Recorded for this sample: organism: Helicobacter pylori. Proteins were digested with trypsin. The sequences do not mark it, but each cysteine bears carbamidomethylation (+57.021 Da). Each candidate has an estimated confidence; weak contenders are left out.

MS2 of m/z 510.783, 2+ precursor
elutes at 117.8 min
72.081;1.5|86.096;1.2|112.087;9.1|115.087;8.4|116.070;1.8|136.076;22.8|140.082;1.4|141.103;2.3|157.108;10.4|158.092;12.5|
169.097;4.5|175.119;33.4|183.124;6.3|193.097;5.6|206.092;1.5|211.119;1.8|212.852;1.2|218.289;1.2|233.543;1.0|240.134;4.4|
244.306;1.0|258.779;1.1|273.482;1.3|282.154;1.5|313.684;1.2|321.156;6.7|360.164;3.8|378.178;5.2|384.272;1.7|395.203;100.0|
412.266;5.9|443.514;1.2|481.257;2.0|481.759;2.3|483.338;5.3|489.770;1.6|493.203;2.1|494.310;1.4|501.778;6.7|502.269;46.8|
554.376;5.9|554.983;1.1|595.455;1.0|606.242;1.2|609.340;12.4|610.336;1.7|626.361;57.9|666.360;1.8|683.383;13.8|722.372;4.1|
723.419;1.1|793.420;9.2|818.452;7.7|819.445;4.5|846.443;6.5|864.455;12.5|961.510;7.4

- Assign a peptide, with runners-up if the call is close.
  RAAIVDGYR (firm)

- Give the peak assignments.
  immonium V at 72.081, immonium L/I at 86.096, immonium R-17 at 112.087, immonium Y at 136.076, y1-18 at 157.108, y1-17 at 158.092, y1 at 175.119, b2-17 at 211.119, b3-17 at 282.154, b6^2 at 313.684, y2-17 at 321.156, y3-17 at 378.178, a4 at 384.272, y3 at 395.203, b4 at 412.266, y4-17 at 493.203, b5-17 at 494.310, p-18^2 at 501.778, p-17^2 at 502.269, b6-17 at 609.340, b6 at 626.361, b7-17 at 666.360, b7 at 683.383, y7 at 793.420, a8 at 818.452, b8 at 846.443, y8 at 864.455

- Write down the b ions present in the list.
  b4, b6, b7 and b8.

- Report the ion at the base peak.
  The ion y3 gives the peak at m/z 395.203; it corresponds to the last 3 residues (GYR), charge 1+.